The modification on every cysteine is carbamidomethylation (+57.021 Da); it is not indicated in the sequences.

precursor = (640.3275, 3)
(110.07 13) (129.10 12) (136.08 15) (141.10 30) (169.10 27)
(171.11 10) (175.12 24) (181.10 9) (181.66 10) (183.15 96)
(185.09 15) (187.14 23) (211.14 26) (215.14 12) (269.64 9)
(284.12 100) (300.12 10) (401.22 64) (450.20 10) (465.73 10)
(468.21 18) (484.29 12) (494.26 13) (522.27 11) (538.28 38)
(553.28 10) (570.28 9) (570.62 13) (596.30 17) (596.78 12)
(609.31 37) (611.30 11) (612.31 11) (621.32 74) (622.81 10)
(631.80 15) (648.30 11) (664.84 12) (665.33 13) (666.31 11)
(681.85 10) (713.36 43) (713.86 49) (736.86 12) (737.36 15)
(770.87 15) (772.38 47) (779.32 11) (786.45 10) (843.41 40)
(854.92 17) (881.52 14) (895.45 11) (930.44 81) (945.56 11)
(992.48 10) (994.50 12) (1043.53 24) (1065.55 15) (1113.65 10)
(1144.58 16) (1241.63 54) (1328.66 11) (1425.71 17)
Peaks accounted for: 175.12 [y1 +R] | 401.22 [y3 +PE] | 538.28 [y4 +H] | 269.64 [y4 2+] | 609.31 [y5 +A] | 772.38 [y6 +Y] | 843.41 [y7 +A] | 930.44 [y8 +S] | 465.73 [y8 2+] | 1043.53 [y9 +L] | 522.27 [y9 2+] | 1144.58 [y10 +T] | 1241.63 [y11 +P] | 621.32 [y11 2+] | 1328.66 [y12 +S] | 664.84 [y12 2+] | 1425.71 [y13 +P] | 713.36 [y13 2+] | 770.87 [y14 2+ +D] | 854.92 [y16 2+ +PA] | 570.28 [y16 3+] | 211.14 [b2 +PL] | 494.26 [b5 +PAD] | 612.31 [y11-H2O 2+] | 183.15 [a2] | 141.10 [int. PA-CO] | 169.10 [int. PA] | 185.09 [int. PS] | 187.14 [int. TL-CO] | 215.14 [int. TL] | 284.12 [int. PAD] | 300.12 [int. DPS] | 468.21 [int. PADPS] | 110.07 [immonium H] | 136.08 [immonium Y] | 570.62 [y16 3+ isotope] | 665.33 [y12 2+ isotope] | 713.86 [y13 2+ isotope]
Best candidate: PLPADPSPTLSAYAHPER, probability 99%
Modified residues: none
Formula: C86H131N23O27
Precursor mass error: +1.1 ppm
Share of listed intensity explained: 79%
Bonds covered: 14 of 17
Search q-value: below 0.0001
Source protein: Putative thiosulfate sulfurtransferase SseA (sseA, P9WHF7)
Organism: Mycobacterium tuberculosis

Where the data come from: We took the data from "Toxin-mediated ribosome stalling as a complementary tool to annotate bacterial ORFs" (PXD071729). The sample was obtained from Mycobacterium tuberculosis H37Rv. The protease used was trypsin. MS used: Orbitrap Eclipse.